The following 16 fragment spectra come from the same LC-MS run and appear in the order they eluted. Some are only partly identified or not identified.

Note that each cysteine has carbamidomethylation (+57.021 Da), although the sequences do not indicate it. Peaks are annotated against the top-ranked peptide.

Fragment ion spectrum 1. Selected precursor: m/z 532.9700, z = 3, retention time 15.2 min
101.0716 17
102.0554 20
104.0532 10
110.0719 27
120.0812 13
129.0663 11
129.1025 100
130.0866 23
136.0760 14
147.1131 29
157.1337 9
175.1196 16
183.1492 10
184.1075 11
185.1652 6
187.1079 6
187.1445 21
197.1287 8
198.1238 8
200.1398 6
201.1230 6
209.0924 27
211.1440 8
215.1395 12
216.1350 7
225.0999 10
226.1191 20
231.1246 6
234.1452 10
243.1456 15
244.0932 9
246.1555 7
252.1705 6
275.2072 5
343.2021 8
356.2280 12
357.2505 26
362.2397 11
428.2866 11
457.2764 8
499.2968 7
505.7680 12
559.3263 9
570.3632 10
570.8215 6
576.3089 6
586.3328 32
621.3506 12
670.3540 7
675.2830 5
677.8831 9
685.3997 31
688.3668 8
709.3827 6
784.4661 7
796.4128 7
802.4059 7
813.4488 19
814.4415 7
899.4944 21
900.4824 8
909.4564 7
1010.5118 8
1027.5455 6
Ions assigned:
* 147.11 = y1+
* 275.21 = y2+
* 362.24 = y3+
* 499.30 = y4+
* 586.33 = y5+
* 685.40 = y6+
* 343.20 = y6++
* 784.47 = y7+
* 899.49 = y8+
* 1027.55 = y9+
* 570.82 = y10++
* 621.35 = y11++
* 677.88 = y12++
* 243.15 = b2+
* 356.23 = b3+
* 457.28 = b4+
* 570.36 = b5+
* 813.45 = b7+
* 129.10 = y1-H2O+
* 130.09 = y1-NH3+
* 1010.51 = y9-NH3+
* 505.77 = y9-NH3++
* 226.12 = b2-NH3+
* 796.41 = b7-NH3+
* 187.11 = int. VS
* 187.14 = int. IT-CO
* 197.13 = int. IT-H2O
* 198.12 = int. SK-H2O
* 215.14 = int. IT
* 216.14 = int. SK
* 225.10 = int. SH
* 244.09 = int. QD
* 101.07 = Imm-Q
* 110.07 = Imm-H
Rank 1: NKITLQDVVSHSKK
ID confidence: 90%

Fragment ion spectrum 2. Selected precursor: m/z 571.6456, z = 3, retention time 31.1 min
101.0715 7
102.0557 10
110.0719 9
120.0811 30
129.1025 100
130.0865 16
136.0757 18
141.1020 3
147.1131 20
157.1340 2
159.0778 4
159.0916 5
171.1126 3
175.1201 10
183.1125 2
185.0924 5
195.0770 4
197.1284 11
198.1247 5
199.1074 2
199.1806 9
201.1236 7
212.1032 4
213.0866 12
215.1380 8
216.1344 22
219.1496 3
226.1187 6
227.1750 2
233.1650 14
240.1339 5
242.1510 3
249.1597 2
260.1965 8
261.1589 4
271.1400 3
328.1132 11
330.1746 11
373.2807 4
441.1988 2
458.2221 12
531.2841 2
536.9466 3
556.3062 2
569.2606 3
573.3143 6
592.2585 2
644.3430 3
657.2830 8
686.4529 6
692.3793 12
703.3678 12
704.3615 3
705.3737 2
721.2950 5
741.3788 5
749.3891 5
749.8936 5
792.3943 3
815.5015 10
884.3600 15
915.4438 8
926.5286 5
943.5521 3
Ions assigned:
* 147.11 = y1+
* 260.20 = y2+
* 373.28 = y3+
* 686.45 = y6+
* 815.50 = y7+
* 943.55 = y8+
* 692.38 = y12++
* 749.39 = y13++
* 216.13 = b2+
* 330.17 = b3+
* 657.28 = b6+
* 129.10 = y1-H2O+
* 130.09 = y1-NH3+
* 926.53 = y8-NH3+
* 198.12 = b2-H2O+
* 199.11 = b2-NH3+
* 441.20 = b8-NH3++
* 328.11 = int. PDD
* 101.07 = Imm-Q
* 102.06 = Imm-E
* 749.89 = y13++ iso1
Rank 1: SKNPDDLQEANKLIK
ID confidence: 99%

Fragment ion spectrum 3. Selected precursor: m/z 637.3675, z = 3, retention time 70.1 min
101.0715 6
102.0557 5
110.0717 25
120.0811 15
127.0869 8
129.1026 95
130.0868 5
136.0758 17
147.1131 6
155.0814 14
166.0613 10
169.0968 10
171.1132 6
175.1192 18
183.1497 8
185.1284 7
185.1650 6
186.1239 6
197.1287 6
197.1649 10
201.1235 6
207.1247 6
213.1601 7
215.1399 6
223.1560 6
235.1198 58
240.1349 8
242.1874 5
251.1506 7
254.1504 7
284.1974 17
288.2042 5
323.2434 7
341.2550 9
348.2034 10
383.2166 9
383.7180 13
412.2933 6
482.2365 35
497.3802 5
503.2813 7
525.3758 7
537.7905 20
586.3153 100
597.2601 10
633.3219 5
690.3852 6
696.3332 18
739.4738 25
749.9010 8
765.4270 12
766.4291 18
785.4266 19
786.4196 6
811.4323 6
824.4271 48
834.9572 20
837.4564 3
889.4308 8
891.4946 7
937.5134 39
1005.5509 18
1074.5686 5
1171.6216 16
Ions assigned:
* 175.12 = y1+
* 482.24 = y4+
* 597.26 = y5+
* 696.33 = y6+
* 824.43 = y7+
* 937.51 = y8+
* 1074.57 = y9+
* 537.79 = y9++
* 1171.62 = y10+
* 586.32 = y10++
* 749.90 = y13++
* 785.43 = y14++
* 834.96 = y15++
* 891.49 = y16++
* 242.19 = b2+
* 341.26 = b3+
* 412.29 = b4+
* 525.38 = b5+
* 739.47 = b7+
* 323.24 = b3-H2O+
* 497.38 = a5+
* 171.11 = int. VA
* 185.13 = int. AI
* 185.17 = int. LV-CO
* 207.12 = int. PH-CO
* 213.16 = int. LV
* 223.16 = int. HI-CO
* 235.12 = int. PH
* 251.15 = int. HI
* 284.20 = int. LVA
* 348.20 = int. PHI
* 110.07 = Imm-H
* 136.08 = Imm-Y
Rank 1: KLVAIVDPHIKVDSGYR
ID confidence: 99%

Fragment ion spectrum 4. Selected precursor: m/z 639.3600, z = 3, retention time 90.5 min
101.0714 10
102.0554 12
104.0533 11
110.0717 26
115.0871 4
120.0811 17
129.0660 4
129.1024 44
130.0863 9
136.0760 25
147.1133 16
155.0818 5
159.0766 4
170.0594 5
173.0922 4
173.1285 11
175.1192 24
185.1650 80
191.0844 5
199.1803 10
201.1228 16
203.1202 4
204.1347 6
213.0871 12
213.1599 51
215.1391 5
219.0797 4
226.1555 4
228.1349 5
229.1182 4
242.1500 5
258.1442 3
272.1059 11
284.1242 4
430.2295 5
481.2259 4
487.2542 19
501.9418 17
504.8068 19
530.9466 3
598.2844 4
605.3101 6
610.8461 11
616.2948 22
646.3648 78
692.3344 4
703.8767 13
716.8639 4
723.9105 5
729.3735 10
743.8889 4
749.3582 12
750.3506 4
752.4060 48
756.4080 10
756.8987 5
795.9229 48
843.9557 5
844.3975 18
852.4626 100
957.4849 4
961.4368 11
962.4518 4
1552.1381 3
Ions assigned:
* 175.12 = y1+
* 504.81 = y9++
* 610.85 = y11++
* 646.36 = y12++
* 703.88 = y13++
* 752.41 = y14++
* 795.92 = y15++
* 530.95 = y15+++
* 852.46 = y16++
* 213.16 = b2+
* 743.89 = y14-NH3++
* 843.96 = y16-NH3++
* 185.17 = a2+
* 155.08 = int. AT-H2O
* 173.09 = int. AT
* 173.13 = int. LS-CO
* 201.12 = int. LS
* 213.09 = int. PD
* 284.12 = int. PDA
* 110.07 = Imm-H
Rank 1: LVLSPDAPDRATHLIAAR
ID confidence: 90%

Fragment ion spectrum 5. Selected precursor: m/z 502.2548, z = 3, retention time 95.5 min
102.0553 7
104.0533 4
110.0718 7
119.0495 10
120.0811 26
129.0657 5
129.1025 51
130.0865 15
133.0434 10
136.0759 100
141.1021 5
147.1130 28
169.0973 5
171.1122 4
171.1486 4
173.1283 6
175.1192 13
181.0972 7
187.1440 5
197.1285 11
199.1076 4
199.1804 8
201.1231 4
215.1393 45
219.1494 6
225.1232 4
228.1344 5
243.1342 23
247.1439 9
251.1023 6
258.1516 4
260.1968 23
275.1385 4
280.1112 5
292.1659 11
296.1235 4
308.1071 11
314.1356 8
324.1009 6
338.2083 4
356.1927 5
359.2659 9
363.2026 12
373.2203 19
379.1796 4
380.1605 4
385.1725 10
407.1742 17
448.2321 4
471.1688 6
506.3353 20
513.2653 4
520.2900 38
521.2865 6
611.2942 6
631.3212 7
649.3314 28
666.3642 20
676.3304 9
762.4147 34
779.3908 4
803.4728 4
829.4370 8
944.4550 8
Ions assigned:
* 147.11 = y1+
* 260.20 = y2+
* 359.27 = y3+
* 506.34 = y4+
* 666.36 = y5+
* 944.46 = y7+
* 292.17 = b2+
* 363.20 = b3+
* 676.33 = b6+
* 129.10 = y1-H2O+
* 130.09 = y1-NH3+
* 275.14 = b2-NH3+
* 141.10 = int. AP-CO
* 169.10 = int. AP
* 171.11 = int. PT-CO
* 181.10 = int. PT-H2O
* 199.11 = int. PT
* 219.15 = int. FV-CO
* 247.14 = int. FV
* 280.11 = int. CF-CO
* 296.12 = int. PTD-H2O
* 308.11 = int. CF
* 314.14 = int. PTD
* 324.10 = int. YC
* 385.17 = int. APTD
* 407.17 = int. CFV
* 471.17 = int. YCF
* 120.08 = Imm-F
* 133.04 = Imm-C(cam)
* 136.08 = Imm-Y
Rank 1: YKAPTDYCFVLK
ID confidence: 99%

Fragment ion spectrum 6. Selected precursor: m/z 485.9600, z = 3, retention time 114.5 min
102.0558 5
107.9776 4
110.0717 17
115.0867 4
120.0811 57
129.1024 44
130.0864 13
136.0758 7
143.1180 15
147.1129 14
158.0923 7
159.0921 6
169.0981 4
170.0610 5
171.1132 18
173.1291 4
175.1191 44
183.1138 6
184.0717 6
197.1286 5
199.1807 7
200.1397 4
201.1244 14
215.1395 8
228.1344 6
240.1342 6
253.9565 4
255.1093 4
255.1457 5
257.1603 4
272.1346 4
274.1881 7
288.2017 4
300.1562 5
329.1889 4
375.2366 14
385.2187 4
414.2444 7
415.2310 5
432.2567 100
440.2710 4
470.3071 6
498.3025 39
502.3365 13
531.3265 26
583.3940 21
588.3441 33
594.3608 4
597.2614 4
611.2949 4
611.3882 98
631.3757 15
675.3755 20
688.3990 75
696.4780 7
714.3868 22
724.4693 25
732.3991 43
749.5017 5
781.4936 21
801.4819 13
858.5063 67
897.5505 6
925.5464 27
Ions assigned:
* 175.12 = y1+
* 274.19 = y2+
* 375.24 = y3+
* 432.26 = y4+
* 531.33 = y5+
* 588.34 = y6+
* 675.38 = y7+
* 732.40 = y8+
* 272.13 = b2+
* 385.22 = b3+
* 498.30 = b4+
* 611.39 = b5+
* 724.47 = b6+
* 781.49 = b7+
* 925.55 = b9+
* 158.09 = y1-NH3+
* 257.16 = y2-NH3+
* 414.24 = y4-H2O+
* 415.23 = y4-NH3+
* 329.19 = y7-H2O++
* 714.39 = y8-H2O+
* 255.11 = b2-NH3+
* 594.36 = b5-NH3+
* 470.31 = a4+
* 583.39 = a5+
* 696.48 = a6+
* 897.55 = a9+
* 143.12 = int. LG-CO
* 171.11 = int. LG
* 173.13 = int. TV-CO
* 183.11 = int. TV-H2O
* 201.12 = int. TV
Rank 1: DRLLLLGSGVGTVR
ID confidence: 99%

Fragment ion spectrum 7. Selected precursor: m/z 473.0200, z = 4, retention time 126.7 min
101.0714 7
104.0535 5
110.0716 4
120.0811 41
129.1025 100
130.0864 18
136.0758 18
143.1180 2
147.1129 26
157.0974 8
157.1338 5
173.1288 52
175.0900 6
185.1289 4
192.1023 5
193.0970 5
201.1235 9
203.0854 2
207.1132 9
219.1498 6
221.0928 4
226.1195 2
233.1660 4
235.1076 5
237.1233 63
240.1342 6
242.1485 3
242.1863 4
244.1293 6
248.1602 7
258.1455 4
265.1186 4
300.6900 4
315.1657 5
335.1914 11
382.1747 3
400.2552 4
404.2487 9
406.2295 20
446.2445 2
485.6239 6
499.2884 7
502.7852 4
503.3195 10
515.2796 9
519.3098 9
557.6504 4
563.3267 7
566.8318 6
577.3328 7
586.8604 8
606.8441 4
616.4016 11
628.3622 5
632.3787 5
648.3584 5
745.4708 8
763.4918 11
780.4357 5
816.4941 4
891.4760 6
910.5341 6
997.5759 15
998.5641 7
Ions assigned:
* 147.11 = y1+
* 248.16 = y2+
* 335.19 = y3+
* 406.23 = y4+
* 519.31 = y5+
* 648.36 = y6+
* 891.48 = y8+
* 446.24 = y8++
* 502.79 = y9++
* 566.83 = y10++
* 201.12 = b2+
* 400.26 = b4+
* 515.28 = b5+
* 258.15 = b5++
* 628.36 = b6+
* 129.10 = y1-H2O+
* 130.09 = y1-NH3+
* 173.13 = a2+
* 315.17 = int. KAD
Rank 1: SLKADLQ(+0.98)KLKDELASTK
ID confidence: 65%
Also possible: SLKADLQKLKDELASTK picked at isotope +1, 35%
The 1 Da shift has two readings: isotope or deamidation.

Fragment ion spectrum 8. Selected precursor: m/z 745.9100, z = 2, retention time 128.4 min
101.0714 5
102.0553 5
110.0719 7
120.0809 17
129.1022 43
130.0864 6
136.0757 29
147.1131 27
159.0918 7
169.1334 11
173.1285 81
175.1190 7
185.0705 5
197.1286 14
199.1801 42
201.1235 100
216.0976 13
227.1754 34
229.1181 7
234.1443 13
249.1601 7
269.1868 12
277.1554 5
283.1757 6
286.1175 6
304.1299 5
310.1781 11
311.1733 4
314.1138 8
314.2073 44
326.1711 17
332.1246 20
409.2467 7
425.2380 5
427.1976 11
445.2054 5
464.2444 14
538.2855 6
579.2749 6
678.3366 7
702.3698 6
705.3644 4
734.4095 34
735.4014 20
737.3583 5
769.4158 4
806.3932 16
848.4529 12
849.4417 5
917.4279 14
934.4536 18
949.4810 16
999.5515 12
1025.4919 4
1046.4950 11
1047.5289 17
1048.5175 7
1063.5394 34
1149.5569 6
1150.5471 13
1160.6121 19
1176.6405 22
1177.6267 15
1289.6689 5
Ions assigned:
* 147.11 = y1+
* 310.18 = y2+
* 409.25 = y3+
* 538.29 = y4+
* 734.41 = y6+
* 848.45 = y7+
* 1177.63 = y10+
* 201.12 = b2+
* 314.21 = b3+
* 129.10 = y1-H2O+
* 130.09 = y1-NH3+
* 173.13 = a2+
* 311.17 = int. NPV
* 326.17 = int. PVE
* 425.24 = int. PVEV
* 102.06 = Imm-E
* 136.08 = Imm-Y
Rank 1: SLIIN(+0.98)TNPVEVYK
ID confidence: 45%
Also possible: SLIINTNPVEVYK picked at isotope +1, 40%; SLIINTN(+0.98)PVEVYK, 10%

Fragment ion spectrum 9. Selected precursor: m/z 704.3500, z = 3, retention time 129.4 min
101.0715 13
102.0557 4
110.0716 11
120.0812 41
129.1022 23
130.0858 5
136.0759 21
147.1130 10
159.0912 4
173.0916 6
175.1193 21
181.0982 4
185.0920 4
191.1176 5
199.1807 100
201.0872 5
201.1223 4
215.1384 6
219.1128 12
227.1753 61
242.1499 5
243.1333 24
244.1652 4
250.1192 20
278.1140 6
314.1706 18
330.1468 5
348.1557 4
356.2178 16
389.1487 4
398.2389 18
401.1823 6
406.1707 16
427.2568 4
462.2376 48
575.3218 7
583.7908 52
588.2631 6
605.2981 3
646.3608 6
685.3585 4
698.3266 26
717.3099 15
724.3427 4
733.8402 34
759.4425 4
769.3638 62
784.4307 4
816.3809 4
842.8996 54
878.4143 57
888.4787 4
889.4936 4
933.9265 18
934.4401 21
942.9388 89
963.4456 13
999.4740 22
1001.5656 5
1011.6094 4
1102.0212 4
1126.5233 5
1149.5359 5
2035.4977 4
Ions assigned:
* 175.12 = y1+
* 605.30 = y4+
* 583.79 = y9++
* 698.33 = y11++
* 733.84 = y12++
* 769.36 = y13++
* 842.90 = y14++
* 878.41 = y15++
* 942.94 = y16++
* 999.47 = y17++
* 227.18 = b2+
* 356.22 = b3+
* 427.26 = b4+
* 588.26 = y4-NH3+
* 717.31 = y5-NH3+
* 816.38 = y6-NH3+
* 963.45 = y7-NH3+
* 1149.54 = y9-NH3+
* 933.93 = y16-H2O++
* 199.18 = a2+
* 173.09 = int. EA-CO
* 191.12 = int. AF-CO
* 201.09 = int. EA
* 215.14 = int. LE-CO
* 219.11 = int. AF
* 243.13 = int. LE
* 314.17 = int. LEA
* 330.15 = int. EAF-H2O
* 348.16 = int. EAF
* 102.06 = Imm-E
* 120.08 = Imm-F
Rank 1: ILEAFAANDSVFVENCRR
ID confidence: 99%

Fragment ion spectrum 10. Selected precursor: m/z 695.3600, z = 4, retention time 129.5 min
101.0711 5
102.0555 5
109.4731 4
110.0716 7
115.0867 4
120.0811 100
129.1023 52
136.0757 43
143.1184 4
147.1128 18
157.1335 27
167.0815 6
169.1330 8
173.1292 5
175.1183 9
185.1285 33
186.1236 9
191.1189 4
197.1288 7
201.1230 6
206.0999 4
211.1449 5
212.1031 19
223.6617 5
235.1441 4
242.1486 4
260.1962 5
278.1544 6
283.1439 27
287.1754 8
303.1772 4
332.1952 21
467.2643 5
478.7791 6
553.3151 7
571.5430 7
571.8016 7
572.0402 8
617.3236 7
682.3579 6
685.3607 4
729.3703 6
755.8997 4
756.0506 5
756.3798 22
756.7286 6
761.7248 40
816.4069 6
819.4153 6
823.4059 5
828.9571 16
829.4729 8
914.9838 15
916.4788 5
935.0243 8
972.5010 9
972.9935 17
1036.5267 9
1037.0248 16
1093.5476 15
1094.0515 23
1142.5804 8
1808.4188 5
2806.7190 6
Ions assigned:
* 175.12 = y1+
* 303.18 = y2+
* 553.32 = y4+
* 682.36 = y5+
* 819.42 = y6+
* 828.96 = y13++
* 914.98 = y15++
* 972.50 = y16++
* 1036.53 = y17++
* 1093.55 = y18++
* 729.37 = y18+++
* 761.72 = y19+++
* 185.13 = b2+
* 332.20 = b3+
* 571.80 = y9-NH3++
* 816.41 = b7-H2O+
* 157.13 = a2+
* 212.10 = int. PN
* 242.15 = int. IQ
* 101.07 = Imm-Q
* 102.06 = Imm-E
* 110.07 = Imm-H
* 120.08 = Imm-F
* 136.08 = Imm-Y
* 1037.02 = y17++ iso1
* 1094.05 = y18++ iso1
Rank 1: LAFYPNQDGDILRDQVLHEHIQR picked at isotope +1
ID confidence: 85%
Also possible: another sequence or form, 15%

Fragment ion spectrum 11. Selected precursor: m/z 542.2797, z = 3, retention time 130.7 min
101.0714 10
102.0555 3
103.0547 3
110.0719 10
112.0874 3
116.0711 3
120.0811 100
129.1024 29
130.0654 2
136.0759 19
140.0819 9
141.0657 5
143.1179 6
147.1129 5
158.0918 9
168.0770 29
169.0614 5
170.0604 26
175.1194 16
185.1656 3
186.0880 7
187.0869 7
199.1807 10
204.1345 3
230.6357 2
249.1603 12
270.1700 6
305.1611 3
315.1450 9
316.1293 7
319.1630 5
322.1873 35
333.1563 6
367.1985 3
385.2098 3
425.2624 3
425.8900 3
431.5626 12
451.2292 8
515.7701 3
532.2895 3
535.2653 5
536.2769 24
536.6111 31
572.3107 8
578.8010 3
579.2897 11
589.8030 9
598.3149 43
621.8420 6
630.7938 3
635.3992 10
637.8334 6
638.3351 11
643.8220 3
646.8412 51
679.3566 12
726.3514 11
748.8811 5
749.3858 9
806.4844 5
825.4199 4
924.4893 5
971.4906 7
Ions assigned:
* 175.12 = y1+
* 322.19 = y2+
* 451.23 = y3+
* 579.29 = y4+
* 726.35 = y5+
* 825.42 = y6+
* 924.49 = y7+
* 598.31 = y9++
* 646.84 = y10++
* 431.56 = y10+++
* 748.88 = y12++
* 186.09 = b2+
* 333.16 = b3+
* 532.29 = y8-NH3++
* 589.80 = y9-NH3++
* 637.83 = y10-H2O++
* 638.34 = y10-NH3++
* 168.08 = b2-H2O+
* 169.06 = b2-NH3+
* 315.15 = b3-H2O+
* 316.13 = b3-NH3+
* 578.80 = b10-H2O++
* 101.07 = a1+
* 158.09 = a2+
* 305.16 = a3+
* 536.28 = parent-H2O+++
* 536.61 = parent-NH3+++
* 102.06 = Imm-E
* 112.09 = Imm-R-NH3
* 120.08 = Imm-F
Rank 1: QGFPN(+0.98)RVVFQEFR
ID confidence: 99%

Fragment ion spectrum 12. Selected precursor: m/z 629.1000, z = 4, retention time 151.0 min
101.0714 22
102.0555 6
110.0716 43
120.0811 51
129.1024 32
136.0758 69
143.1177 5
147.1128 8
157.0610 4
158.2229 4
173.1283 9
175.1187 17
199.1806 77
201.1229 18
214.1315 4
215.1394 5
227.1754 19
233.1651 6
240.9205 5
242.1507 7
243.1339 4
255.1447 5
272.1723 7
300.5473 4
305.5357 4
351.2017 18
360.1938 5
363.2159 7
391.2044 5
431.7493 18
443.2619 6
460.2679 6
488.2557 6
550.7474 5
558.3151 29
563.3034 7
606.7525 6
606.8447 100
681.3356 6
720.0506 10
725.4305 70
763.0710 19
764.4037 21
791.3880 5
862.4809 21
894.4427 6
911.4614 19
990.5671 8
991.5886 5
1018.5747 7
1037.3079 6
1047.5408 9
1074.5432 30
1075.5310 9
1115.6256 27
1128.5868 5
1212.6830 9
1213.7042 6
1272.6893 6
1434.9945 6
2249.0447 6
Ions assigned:
* 175.12 = y1+
* 272.17 = y2+
* 725.43 = y7+
* 363.22 = y7++
* 862.48 = y8+
* 431.75 = y8++
* 1018.57 = y10+
* 1115.63 = y11+
* 558.32 = y11++
* 1212.68 = y12+
* 606.84 = y12++
* 720.05 = y20+++
* 227.18 = b2+
* 990.57 = b9+
* 255.14 = y2-NH3+
* 199.18 = a2+
* 242.15 = int. LQ
* 351.20 = int. PPGV
* 391.20 = int. PGVH
* 101.07 = Imm-Q
* 110.07 = Imm-H
* 120.08 = Imm-F
* 136.08 = Imm-Y
Rank 1: LLQGRPPLDFYPPGVHPSGLVPR picked at isotope +1
ID confidence: 90%

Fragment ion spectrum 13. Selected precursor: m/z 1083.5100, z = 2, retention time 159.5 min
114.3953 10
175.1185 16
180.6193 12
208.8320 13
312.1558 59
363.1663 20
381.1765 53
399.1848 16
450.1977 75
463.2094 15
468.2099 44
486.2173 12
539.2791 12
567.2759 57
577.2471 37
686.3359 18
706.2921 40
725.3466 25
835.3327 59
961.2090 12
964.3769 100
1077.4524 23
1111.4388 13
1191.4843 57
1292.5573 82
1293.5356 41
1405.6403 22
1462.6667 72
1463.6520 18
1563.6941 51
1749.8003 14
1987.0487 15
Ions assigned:
* 175.12 = y1+
* 463.21 = y3+
* 577.25 = y4+
* 706.29 = y5+
* 835.33 = y6+
* 964.38 = y7+
* 1077.45 = y8+
* 1191.48 = y9+
* 1292.56 = y10+
* 1405.64 = y11+
* 1462.67 = y12+
* 1563.69 = y13+
* 1749.80 = y15+
* 312.16 = b3-NH3+
* 399.18 = b4-NH3+
* 486.22 = b5-NH3+
* 686.34 = b7-NH3+
Rank 1: QLSSSVTGLTNIEEENCQR picked at isotope +1
ID confidence: 85%
Also possible: another sequence or form, 15%

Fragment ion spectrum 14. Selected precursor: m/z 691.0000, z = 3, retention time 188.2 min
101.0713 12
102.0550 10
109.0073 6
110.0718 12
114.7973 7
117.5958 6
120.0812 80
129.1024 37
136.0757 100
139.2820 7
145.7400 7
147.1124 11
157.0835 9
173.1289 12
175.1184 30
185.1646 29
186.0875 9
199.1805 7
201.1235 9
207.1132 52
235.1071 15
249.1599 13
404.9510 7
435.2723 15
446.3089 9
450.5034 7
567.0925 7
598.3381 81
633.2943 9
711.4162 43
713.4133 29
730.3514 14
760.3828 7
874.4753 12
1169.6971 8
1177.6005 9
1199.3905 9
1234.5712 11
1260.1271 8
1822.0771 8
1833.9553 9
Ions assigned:
* 175.12 = y1+
* 435.27 = y3+
* 598.34 = y4+
* 711.42 = y5+
* 874.48 = y6+
* 1177.60 = y9+
* 235.11 = b2+
* 633.29 = b6-H2O+
* 207.11 = a2+
* 173.13 = int. TV-CO
* 186.09 = int. GQ
* 201.12 = int. TV
* 101.07 = Imm-Q
* 102.06 = Imm-E
* 120.08 = Imm-F
* 136.08 = Imm-Y
Rank 1: SFESTVGQGSDTYIYIFR picked at isotope +1
ID confidence: 90%

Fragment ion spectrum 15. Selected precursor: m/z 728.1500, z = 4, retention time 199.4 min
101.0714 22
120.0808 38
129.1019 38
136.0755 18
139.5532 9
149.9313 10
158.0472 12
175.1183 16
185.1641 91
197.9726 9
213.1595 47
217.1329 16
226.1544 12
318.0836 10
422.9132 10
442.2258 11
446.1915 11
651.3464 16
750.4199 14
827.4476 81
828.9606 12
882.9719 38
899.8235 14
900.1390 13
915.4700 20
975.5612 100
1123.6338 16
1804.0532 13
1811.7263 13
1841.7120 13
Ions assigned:
* 175.12 = y1+
* 651.35 = y5+
* 750.42 = y6+
* 975.56 = y8+
* 827.45 = y14++
* 213.16 = b2+
* 915.47 = b8+
* 882.97 = y15-NH3++
* 185.16 = a2+
* 226.15 = int. PK
* 101.07 = Imm-Q
* 120.08 = Imm-F
* 136.08 = Imm-Y
Rank 1: IVSTQEKELVQPFSSLFPKVEYIAR picked at isotope +1
ID confidence: 85%
Also possible: another sequence or form, 15%

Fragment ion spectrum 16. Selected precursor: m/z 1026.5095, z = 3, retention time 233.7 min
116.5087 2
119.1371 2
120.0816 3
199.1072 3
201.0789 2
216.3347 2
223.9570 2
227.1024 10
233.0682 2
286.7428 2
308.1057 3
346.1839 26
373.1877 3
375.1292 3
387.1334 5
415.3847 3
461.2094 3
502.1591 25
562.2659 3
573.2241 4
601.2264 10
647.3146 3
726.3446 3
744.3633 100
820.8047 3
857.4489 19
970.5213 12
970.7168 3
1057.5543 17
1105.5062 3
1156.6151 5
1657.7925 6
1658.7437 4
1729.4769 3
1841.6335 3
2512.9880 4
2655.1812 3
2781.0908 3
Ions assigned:
* 346.18 = y4+
* 461.21 = y5+
* 647.31 = y7+
* 744.36 = y8+
* 857.45 = y9+
* 970.52 = y10+
* 1057.55 = y11+
* 1156.62 = y12+
* 1657.79 = y16+
* 308.11 = b2+
* 726.34 = y8-H2O+
* 1105.51 = b10-H2O+
* 199.11 = int. PE-CO
* 227.10 = int. PE
* 387.13 = int. PEC
* 502.16 = int. PECD
* 601.23 = int. PECDV
* 120.08 = Imm-F
Rank 1: FCSVLQGTVMLLAPECDVSLIPSVDGGGR
ID confidence: 90%

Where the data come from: The sample derives from Homo sapiens. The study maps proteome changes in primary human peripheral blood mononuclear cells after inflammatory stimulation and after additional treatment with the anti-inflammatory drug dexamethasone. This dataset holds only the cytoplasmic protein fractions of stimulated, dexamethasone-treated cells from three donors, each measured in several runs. Sample conditions: material: peripheral blood mononuclear cells; treatment: inflammatory stimulation plus dexamethasone; extract: cytoplasmic proteins. Proteins were subjected to digestion with trypsin. Fragmentation: HCD.